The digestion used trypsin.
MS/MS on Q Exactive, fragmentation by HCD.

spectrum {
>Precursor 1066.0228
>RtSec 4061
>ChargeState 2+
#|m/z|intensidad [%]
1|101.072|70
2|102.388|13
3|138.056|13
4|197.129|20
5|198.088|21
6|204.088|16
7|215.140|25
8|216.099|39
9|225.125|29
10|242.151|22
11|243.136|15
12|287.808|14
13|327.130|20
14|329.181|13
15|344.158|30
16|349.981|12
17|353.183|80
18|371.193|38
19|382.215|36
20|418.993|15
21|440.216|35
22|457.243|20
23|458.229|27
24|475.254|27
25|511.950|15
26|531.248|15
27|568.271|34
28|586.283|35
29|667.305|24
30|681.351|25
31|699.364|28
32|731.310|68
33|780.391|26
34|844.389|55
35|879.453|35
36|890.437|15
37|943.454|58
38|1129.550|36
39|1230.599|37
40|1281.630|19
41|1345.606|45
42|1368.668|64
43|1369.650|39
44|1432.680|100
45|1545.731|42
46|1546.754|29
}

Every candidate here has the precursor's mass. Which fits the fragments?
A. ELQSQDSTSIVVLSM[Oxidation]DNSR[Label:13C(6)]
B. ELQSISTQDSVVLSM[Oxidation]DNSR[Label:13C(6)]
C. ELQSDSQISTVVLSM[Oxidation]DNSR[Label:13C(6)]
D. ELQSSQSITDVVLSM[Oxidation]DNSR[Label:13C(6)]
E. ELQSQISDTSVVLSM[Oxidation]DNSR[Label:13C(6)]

Final answer: E, ELQSQISDTSVVLSM[Oxidation]DNSR[Label:13C(6)].

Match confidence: 99%
Fragment matches:
ion	m/z
imm Q	101.072
internal QS-H2O	198.088
a2	215.140
internal QS	216.099
b2-H2O	225.125
internal LQ	242.151
b2	243.136
internal LQS	329.181
internal QSQ	344.158
b3-H2O	353.183
b3	371.193
y3	382.215
b4-H2O	440.216
internal LQSQ	457.243
b4	458.229
b5-H2O	568.271
b5	586.283
y6-CH4SO	667.305
b6-H2O	681.351
b6	699.364
y6	731.310
y7-CH4SO	780.391
y7	844.389
y8	943.454
y10	1129.550
y11	1230.599
y12-CH4SO	1281.630
y13-CH4SO	1368.668
y13	1432.680
y14	1545.731